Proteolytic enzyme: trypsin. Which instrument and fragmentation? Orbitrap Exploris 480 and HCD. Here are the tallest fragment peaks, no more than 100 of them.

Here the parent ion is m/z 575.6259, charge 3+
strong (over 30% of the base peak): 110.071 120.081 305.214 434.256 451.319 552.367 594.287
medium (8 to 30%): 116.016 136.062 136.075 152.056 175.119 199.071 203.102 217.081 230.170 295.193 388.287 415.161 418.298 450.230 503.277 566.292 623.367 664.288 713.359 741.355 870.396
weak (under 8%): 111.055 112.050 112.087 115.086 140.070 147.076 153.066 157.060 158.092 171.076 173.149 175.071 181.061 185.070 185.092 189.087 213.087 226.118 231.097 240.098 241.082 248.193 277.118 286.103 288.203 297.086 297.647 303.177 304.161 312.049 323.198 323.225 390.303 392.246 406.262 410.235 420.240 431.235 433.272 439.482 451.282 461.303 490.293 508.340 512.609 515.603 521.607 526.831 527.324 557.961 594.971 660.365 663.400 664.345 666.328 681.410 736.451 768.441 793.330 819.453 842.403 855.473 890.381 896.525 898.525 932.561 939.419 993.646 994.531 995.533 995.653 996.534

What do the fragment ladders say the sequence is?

Charge 3+ and m/z 575.6259 put the neutral mass of the precursor at 1723.856 Da.

Starting from water plus a proton (19.018), the y series reads from the C-terminus:
y1 451.319: +432.301 = K(+304.21)
y2 552.367: +101.048 = T
y3 681.410: +129.043 = E
y4 768.441: +87.031 = S
y5 855.473: +87.032 = S
MH+ - last y ion: 869.39 = an unassigned stretch

The b series is read from the N-terminus and starts from a proton (1.007):
b1 434.256: +433.249 = E with the terminal +304.21
b2 594.287: +160.031 = C(+57.02)
b3 741.355: +147.068 = F
b4 870.396: +129.041 = E

Matched to (tmtpro)-EC(cam)FESSETK(tmtpro), 1723.858 Da calc.

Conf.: 0.99
Assignments:
- 120.081: F immonium
- 305.214: tag ion
- 406.262: a(1)
- 434.256: b(1)
- 451.319: y(1)
- 552.367: y(2)
- 566.292: y(7)^2+
- 594.287: b(2)
- 663.400: y(3)-H2O
- 681.410: y(3)
- 713.359: a(3)
- 741.355: b(3)
- 768.441: y(4)
- 842.403: a(4)
- 855.473: y(5)
- 870.396: b(4)
- 939.419: b(5)-H2O